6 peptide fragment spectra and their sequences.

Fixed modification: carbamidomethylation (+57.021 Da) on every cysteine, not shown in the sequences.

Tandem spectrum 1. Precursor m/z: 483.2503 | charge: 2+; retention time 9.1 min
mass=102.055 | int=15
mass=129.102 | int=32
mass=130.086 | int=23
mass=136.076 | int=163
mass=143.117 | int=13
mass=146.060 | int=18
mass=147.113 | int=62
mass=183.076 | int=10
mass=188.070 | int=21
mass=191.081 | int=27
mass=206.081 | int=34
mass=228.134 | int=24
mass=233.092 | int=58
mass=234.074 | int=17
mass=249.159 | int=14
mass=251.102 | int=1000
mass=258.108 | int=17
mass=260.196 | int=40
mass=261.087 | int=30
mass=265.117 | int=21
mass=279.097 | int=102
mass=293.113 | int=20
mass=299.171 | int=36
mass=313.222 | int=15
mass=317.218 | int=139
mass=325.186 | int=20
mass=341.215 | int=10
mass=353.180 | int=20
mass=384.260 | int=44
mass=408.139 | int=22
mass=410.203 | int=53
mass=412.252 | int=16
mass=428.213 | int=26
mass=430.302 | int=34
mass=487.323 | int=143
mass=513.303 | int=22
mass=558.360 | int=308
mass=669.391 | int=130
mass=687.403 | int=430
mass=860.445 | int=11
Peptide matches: {"DYEAGLGLK": "99%"}
Error: -0.5 ppm; Neutral mass: 964.486 Da; Order not fixed by the main ion series: D1-Y2
What each peak is:
147.11: y1
260.20: y2
317.22: y3
430.30: y4
487.32: y5
558.36: y6
687.40: y7
279.10: b2
408.14: b3
129.10: y1-H2O
130.09: y1-NH3
669.39: y7-H2O
261.09: b2-H2O
251.10: a2
228.13: int GLG
258.11: int EAG
265.12: int YE-CO
293.11: int YE
299.17: int AGLG
341.22: int GLGL
102.06: immonium E
136.08: immonium Y

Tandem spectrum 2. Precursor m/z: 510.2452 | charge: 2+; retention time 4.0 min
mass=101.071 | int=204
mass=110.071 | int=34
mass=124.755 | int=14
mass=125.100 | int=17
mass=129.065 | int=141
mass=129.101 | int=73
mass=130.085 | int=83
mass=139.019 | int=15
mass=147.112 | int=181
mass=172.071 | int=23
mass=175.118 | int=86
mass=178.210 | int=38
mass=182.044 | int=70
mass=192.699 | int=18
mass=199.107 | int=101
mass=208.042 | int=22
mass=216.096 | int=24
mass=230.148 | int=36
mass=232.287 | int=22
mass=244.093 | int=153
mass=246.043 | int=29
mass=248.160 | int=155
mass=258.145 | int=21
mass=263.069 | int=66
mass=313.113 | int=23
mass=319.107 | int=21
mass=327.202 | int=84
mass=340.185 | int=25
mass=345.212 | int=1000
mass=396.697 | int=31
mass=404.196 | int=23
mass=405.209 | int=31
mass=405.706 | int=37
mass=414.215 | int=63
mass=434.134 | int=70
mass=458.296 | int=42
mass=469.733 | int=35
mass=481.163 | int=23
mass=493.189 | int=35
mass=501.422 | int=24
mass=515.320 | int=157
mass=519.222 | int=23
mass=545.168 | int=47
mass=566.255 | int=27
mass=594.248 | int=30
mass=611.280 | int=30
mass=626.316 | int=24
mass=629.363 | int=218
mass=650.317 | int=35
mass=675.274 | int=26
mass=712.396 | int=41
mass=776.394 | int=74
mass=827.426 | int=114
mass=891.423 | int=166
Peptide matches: {"GADM(+15.99)NGLPTK": "99%"}
Error: +0.5 ppm; Neutral mass: 1018.476 Da; Order not fixed by the main ion series: G1-A2
What each peak is:
147.11: y1
248.16: y2
345.21: y3
458.30: y4
515.32: y5
629.36: y6
776.39: y7
891.42: y8
129.07: b2
244.09: b3
675.27: b7
129.10: y1-H2O
130.09: y1-NH3
230.15: y2-H2O
327.20: y3-H2O
712.40: y7-CH4SO
827.43: y8-CH4SO
545.17: b6-NH3
611.28: b7-CH4SO
101.07: a2
216.10: a3
172.07: int NG
199.11: int PT
263.07: int DM(+15.99)
319.11: int M(+15.99)NG
434.13: int DM(+15.99)NG

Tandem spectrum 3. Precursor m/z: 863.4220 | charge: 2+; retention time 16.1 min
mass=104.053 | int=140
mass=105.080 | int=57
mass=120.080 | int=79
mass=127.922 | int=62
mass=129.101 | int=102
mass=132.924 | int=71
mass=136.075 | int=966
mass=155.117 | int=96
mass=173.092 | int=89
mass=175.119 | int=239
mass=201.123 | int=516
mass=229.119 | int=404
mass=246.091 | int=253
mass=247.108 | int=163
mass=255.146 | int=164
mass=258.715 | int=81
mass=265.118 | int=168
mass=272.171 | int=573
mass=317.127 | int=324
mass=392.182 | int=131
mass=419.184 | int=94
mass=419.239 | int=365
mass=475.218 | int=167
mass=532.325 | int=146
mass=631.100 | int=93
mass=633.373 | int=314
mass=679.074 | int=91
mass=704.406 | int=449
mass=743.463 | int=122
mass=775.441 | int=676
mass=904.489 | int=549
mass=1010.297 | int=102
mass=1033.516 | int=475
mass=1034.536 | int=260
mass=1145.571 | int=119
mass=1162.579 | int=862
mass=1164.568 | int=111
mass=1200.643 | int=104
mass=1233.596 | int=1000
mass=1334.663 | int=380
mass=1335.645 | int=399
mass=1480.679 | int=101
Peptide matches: {"DLYTAEEEAATLFPR": "99%"}
Error: +2.2 ppm; Neutral mass: 1724.829 Da; Order not fixed by the main ion series: D1-L2
What each peak is:
175.12: y1
272.17: y2
419.24: y3
532.33: y4
633.37: y5
704.41: y6
775.44: y7
904.49: y8
1033.52: y9
1162.58: y10
1233.60: y11
1334.66: y12
229.12: b2
392.18: b3
255.15: y2-NH3
1480.68: y13-NH3
475.22: b4-H2O
201.12: a2
173.09: int TA
247.11: int YT-H2O
265.12: int YT
120.08: immonium F
136.08: immonium Y

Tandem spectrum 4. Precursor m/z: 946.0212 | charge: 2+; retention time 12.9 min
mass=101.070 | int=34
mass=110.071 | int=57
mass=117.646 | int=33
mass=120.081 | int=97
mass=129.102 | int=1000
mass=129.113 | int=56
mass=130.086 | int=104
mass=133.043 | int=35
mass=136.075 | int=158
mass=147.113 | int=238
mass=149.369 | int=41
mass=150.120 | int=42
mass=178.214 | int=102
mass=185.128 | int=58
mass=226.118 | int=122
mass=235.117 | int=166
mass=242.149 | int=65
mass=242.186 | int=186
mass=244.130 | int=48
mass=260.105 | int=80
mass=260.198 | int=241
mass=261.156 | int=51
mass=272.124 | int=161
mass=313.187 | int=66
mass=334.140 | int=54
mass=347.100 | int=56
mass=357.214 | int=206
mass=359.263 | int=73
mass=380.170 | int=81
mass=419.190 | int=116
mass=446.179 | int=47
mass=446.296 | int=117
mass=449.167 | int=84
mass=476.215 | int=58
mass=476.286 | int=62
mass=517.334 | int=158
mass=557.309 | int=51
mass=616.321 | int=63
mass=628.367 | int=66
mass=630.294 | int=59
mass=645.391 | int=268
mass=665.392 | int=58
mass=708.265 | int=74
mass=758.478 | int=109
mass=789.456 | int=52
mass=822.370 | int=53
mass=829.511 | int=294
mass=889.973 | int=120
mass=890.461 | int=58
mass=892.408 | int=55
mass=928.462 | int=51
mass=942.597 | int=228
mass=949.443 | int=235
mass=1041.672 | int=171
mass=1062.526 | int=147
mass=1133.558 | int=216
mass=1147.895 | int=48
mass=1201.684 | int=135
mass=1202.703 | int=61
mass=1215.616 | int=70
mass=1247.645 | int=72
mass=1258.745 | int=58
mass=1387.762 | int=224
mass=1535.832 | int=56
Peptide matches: {"LKDFGECVIALQASVIK": "99%"}
Error: -0.3 ppm; Neutral mass: 1890.028 Da; Order not fixed by the main ion series: L1-K2, G5-E6
What each peak is:
147.11: y1
260.20: y2
359.26: y3
446.30: y4
517.33: y5
645.39: y6
758.48: y7
829.51: y8
942.60: y9
1041.67: y10
1201.68: y11
1387.76: y13
242.19: b2
357.21: b3
949.44: b8
1062.53: b9
1133.56: b10
129.10: y1-H2O
130.09: y1-NH3
628.37: y6-NH3
185.13: int IA
242.15: int LQ
244.13: int KD
260.11: int CV
313.19: int ALQ
334.14: int FGE
347.10: int GEC
449.17: int DFGE
101.07: immonium Q
120.08: immonium F
133.04: immonium C(cam)

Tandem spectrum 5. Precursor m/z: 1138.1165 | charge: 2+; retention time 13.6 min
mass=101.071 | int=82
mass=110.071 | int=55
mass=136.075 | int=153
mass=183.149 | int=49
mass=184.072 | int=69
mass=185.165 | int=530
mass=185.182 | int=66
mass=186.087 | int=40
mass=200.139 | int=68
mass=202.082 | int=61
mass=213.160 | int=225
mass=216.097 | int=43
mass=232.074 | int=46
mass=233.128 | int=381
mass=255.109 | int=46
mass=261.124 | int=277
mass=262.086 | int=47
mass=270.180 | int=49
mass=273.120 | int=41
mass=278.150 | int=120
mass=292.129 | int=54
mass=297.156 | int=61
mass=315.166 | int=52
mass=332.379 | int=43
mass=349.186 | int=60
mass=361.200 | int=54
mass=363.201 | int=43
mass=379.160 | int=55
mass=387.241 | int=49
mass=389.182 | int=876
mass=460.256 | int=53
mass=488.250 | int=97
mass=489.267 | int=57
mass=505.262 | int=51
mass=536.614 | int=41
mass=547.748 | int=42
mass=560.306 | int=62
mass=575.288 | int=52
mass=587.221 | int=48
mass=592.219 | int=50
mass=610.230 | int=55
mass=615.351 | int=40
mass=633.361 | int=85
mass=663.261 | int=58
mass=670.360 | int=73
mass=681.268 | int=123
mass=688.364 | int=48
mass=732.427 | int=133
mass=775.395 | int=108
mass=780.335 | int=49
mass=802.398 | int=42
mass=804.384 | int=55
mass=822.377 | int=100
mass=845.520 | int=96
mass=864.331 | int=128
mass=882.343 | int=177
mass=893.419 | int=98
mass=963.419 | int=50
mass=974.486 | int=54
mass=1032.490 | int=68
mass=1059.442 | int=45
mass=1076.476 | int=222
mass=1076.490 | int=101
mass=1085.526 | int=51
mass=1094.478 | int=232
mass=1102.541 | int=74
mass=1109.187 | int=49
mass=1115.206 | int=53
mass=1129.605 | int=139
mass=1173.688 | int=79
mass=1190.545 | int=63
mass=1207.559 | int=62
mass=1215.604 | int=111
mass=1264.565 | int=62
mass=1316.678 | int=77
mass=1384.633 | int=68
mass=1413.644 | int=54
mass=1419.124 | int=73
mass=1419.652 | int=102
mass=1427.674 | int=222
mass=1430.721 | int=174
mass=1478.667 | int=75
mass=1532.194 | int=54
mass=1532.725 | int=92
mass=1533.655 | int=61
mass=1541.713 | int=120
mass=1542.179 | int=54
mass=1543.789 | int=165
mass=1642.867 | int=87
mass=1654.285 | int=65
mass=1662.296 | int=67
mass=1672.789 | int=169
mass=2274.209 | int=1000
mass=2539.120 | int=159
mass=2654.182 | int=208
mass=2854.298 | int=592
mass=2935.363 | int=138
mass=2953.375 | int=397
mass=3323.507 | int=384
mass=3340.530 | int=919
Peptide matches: {"KYLEVVLNTLQQASQAQVDK": "90%"}
Error: -1.5 ppm; Neutral mass: 2274.218 Da; Order not fixed by the main ion series: K1-V5, T9-L10, Q12-A13, Q17-K20
What each peak is:
489.27: y4
560.31: y5
688.36: y6
775.40: y7
974.49: y9
1102.54: y10
1316.68: y12
1430.72: y13
1543.79: y14
1642.87: y15
633.36: b5
732.43: b6
845.52: b7
1173.69: b10
670.36: y6-H2O
1085.53: y10-NH3
387.24: b3-H2O
615.35: b5-H2O
1129.61: precursor-NH3 2+
101.07: immonium Q
136.08: immonium Y

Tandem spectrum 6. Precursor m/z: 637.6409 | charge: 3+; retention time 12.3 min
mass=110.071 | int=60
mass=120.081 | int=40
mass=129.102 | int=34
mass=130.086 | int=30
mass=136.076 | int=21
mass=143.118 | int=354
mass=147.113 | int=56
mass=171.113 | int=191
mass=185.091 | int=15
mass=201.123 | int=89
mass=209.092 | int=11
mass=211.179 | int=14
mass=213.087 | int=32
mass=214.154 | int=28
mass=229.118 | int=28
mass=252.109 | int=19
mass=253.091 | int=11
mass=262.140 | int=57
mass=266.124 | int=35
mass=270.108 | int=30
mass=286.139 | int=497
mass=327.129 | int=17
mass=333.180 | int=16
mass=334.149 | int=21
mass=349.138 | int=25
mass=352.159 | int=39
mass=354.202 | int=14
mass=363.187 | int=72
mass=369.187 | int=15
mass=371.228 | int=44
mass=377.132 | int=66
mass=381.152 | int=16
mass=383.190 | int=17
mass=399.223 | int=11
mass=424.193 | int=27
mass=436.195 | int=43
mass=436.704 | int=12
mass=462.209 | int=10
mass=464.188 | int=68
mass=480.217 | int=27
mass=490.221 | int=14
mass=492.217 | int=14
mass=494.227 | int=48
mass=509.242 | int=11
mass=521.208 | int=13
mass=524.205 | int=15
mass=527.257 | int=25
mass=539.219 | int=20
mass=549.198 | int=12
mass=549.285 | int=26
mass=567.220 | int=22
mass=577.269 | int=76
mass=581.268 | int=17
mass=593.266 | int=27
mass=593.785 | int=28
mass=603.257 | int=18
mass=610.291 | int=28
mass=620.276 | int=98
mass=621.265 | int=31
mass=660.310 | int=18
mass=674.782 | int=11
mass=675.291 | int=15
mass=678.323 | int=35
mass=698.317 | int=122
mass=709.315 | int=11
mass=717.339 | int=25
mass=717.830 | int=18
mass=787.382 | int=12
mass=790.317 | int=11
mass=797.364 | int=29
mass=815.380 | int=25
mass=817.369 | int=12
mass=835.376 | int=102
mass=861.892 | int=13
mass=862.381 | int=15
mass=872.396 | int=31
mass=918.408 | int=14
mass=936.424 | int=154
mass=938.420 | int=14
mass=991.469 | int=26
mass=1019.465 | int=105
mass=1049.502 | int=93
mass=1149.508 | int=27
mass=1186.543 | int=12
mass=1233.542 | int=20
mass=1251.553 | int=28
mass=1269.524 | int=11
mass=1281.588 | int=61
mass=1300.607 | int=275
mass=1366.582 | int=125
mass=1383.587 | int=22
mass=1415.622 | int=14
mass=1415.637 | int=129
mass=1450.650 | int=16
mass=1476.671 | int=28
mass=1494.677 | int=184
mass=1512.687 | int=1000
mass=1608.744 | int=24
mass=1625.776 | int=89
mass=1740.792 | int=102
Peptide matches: {"GLDLPDGGHLTHGFMTDK": "99%"}
Error: +0.8 ppm; Neutral mass: 1909.901 Da; Order not fixed by the main ion series: G1-L2, G13-F14
What each peak is:
147.11: y1
262.14: y2
363.19: y3
494.23: y4
698.32: y6
835.38: y7
936.42: y8
1049.50: y9
593.79: y10 2+
1300.61: y12
1415.64: y13
1512.69: y14
1625.78: y15
1740.79: y16
171.11: b2
286.14: b3
399.22: b4
129.10: y1-H2O
130.09: y1-NH3
817.37: y7-H2O
918.41: y8-H2O
1494.68: y14-H2O
1608.74: y15-NH3
861.89: y16-H2O 2+
143.12: a2
371.23: a4
185.09: int PD-CO
201.12: int LD-CO
213.09: int PD
229.12: int LD
252.11: int GGH
270.11: int PDG
327.13: int PDGG
383.19: int LPDG
464.19: int PDGGH
577.27: int PDGGHL
110.07: immonium H
120.08: immonium F

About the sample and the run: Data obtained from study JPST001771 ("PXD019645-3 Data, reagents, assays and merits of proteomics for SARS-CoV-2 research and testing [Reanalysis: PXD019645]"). Proteins were proteolysed with trypsin. MS instrument: Orbitrap Fusion Lumos.